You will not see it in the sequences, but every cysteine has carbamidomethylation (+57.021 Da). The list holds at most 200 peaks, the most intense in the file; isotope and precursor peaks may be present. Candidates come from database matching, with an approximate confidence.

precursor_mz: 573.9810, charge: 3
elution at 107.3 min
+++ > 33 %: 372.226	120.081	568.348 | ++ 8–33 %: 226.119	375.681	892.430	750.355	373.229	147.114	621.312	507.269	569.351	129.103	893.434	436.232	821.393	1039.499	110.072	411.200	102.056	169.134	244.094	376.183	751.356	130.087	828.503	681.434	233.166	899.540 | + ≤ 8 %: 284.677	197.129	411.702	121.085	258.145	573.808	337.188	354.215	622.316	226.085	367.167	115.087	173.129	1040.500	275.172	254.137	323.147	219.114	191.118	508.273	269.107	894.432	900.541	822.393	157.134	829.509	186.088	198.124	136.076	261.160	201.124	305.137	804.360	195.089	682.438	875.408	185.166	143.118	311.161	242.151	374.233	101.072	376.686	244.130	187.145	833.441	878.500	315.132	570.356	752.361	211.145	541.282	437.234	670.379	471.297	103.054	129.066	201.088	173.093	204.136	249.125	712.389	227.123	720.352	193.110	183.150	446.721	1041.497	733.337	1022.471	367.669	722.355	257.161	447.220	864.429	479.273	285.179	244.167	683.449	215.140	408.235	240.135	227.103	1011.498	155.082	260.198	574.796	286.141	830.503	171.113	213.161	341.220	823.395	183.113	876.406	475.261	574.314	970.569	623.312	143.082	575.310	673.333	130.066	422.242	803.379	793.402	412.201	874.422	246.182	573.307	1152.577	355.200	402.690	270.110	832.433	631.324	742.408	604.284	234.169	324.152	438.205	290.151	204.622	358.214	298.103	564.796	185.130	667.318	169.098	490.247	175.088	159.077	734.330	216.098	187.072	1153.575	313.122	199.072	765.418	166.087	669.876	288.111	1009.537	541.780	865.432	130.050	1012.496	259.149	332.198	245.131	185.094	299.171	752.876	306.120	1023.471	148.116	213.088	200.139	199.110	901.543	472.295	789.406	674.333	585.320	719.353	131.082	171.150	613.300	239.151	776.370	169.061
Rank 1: HGQLANEAAFLPVPQK
How sure: almost certain, 99%
Monoisotopic mass: 1718.9104 Da
Precursor mass error: +6.3 ppm
Bonds covered: 14 of 15
Source protein: Secretion-regulating guanine nucleotide exchange factor (SERGEF, Q9UGK8)
Protein positions: 241-256
Species: Homo sapiens
Measured neutral mass: 1718.921 Da
Order taken from the database: H1-G2
Fragment assignments: y1 (147.114) | y2 (275.172) | y3 (372.226) | y4 (471.297) | y5 (568.348) | y5²⁺ (284.677) | y6 (681.434) | y6²⁺ (341.220) | y7 (828.503) | y8 (899.540) | y9 (970.569) | b2 (195.089) | b3 (323.147) | b4 (436.232) | b5 (507.269) | b5²⁺ (254.137) | b6 (621.312) | b6²⁺ (311.161) | b7 (750.355) | b7²⁺ (375.681) | b8 (821.393) | b8²⁺ (411.200) | b9 (892.430) | b9²⁺ (446.721) | b10 (1039.499) | b11 (1152.577) | y1-H2O (129.103) | y1-NH3 (130.087) | y2-H2O (257.161) | y2-NH3 (258.145) | y3-H2O (354.215) | y3-NH3 (355.200) | b3-H2O (305.137) | b3-NH3 (306.120) | b5-NH3 (490.247) | b6-NH3 (604.284) | b7-NH3 (733.337) | b7-NH3²⁺ (367.167) | b8-H2O (803.379) | b8-NH3 (804.360) | b8-NH3²⁺ (402.690) | b9-H2O (874.422) | b9-NH3 (875.408) | b9-NH3²⁺ (438.205) | b10-NH3 (1022.471) | a4 (408.235) | a5 (479.273) | a8 (793.402) | a10 (1011.498) | int. AA-CO (115.087) | int. AA (143.082) | int. LA-CO (157.134) | int. PV-CO (169.134) | int. EA-CO (173.093) | int. LP-CO (183.150) | int. LA (185.130) | int. GQ (186.088) | int. AF-CO (191.118) | int. PV (197.129) | int. PQ-CO (198.124) | int. EA (201.088) | int. LP (211.145) | int. NE-CO (216.098) | int. AF (219.114) | int. NE-H2O (226.085) | int. PQ (226.119) | int. FL-CO (233.166) | int. QL (242.151) | int. NE (244.094) | int. FL (261.160) | int. AAF (290.151) | int. GQL (299.171) | int. ANE (315.132) | int. AFL (332.198) | int. FLP (358.214) | int. PVPQ (422.242) | immonium Q (101.072) | immonium E (102.056) | immonium H (110.072) | immonium F (120.081) | immonium F 13C (121.085) | y1 13C (148.116) | int. PQ 13C (227.123) | int. FL-CO 13C (234.169) | y2-NH3 13C (259.149) | y5²⁺ 13C (285.179) | b3 13C (324.152) | b7-NH3²⁺ 13C (367.669) | y3 13C (373.229) | y3 13C2 (374.233) | b7²⁺ 13C (376.183) | b7²⁺ 13C2 (376.686) | b8²⁺ 13C (411.702) | b8²⁺ 13C2 (412.201) | b4 13C (437.234) | b9²⁺ 13C (447.220) | y4 13C (472.295) | b5 13C (508.273) | y5 13C (569.351) | y5 13C2 (570.356) | b6 13C (622.316) | y6 13C (682.438) | b7 13C (751.356) | b7 13C2 (752.361) | b8 13C (822.393) | b8 13C2 (823.395) | y7 13C (829.509) | b9-NH3 13C (876.406) | b9 13C (893.434) | b9 13C2 (894.432) | y8 13C (900.541) | y8 13C2 (901.543) | a10 13C (1012.496) | b10-NH3 13C (1023.471) | b10 13C (1040.500) | b10 13C2 (1041.497) | b11 13C (1153.575)

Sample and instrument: The sample originates from Homo sapiens. Digested with trypsin. The technique used to fragment the peptides was HCD.